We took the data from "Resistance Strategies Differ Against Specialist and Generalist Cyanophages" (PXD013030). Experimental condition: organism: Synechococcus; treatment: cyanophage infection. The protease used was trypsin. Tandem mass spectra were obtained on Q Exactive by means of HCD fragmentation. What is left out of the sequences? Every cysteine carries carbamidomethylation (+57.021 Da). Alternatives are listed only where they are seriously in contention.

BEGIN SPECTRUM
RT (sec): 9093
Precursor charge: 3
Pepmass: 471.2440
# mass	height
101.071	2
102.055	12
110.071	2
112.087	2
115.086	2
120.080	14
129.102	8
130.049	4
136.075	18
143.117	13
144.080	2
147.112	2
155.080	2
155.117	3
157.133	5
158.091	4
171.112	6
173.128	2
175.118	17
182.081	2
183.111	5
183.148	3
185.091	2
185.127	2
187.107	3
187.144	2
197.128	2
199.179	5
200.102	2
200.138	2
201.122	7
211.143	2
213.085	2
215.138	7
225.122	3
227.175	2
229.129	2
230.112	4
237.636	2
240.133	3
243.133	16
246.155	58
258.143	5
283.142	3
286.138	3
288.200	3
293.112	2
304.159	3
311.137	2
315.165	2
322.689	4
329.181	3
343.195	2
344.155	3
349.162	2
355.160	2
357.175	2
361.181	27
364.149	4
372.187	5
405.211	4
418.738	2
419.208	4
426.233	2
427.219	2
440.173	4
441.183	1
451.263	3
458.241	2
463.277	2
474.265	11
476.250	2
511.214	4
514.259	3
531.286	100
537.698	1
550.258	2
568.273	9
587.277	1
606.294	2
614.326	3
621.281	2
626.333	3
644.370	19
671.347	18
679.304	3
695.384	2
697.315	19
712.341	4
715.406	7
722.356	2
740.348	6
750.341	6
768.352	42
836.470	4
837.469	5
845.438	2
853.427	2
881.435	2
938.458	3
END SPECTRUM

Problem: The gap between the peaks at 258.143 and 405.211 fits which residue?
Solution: The interval measures 147.068 and matches phenylalanine (F), residue mass 147.068.

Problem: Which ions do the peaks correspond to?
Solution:
175.118	y1
246.155	y2
361.181	y3
474.265	y4
237.636	y4^2+
531.286	y5
644.370	y6
322.689	y6^2+
715.406	y7
258.143	b2
405.211	b3
568.273	b4
697.315	b5
349.162	b5^2+
768.352	b6
881.435	b7
938.458	b8
158.091	y1-NH3
229.129	y2-NH3
344.155	y3-NH3
514.259	y5-NH3
240.133	b2-H2O
550.258	b4-H2O
679.304	b5-H2O
750.341	b6-H2O
143.117	internal-LG-CO
157.133	internal-AL-CO
171.112	internal-LG
185.127	internal-AL
283.142	internal-FY-CO
286.138	internal-GLD
293.112	internal-YE
311.137	internal-FY
357.175	internal-GLDA
364.149	internal-YEA
511.214	internal-FYEA
102.055	E immonium
112.087	R-NH3 immonium
120.080	F immonium
136.075	Y immonium

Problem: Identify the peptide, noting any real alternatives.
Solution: KEFYEALGLDAR
Assignment confidence: very high

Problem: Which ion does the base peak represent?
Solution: m/z 531.286 = y5; the last 5 residues (GLDAR), charge 1+.

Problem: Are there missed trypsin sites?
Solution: Yes, 1: after K1.

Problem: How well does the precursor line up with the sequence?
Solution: -2.9 ppm, based on a calculated m/z of 471.2454.

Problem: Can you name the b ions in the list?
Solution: b2, b3, b4, b5, b6, b7 and b8.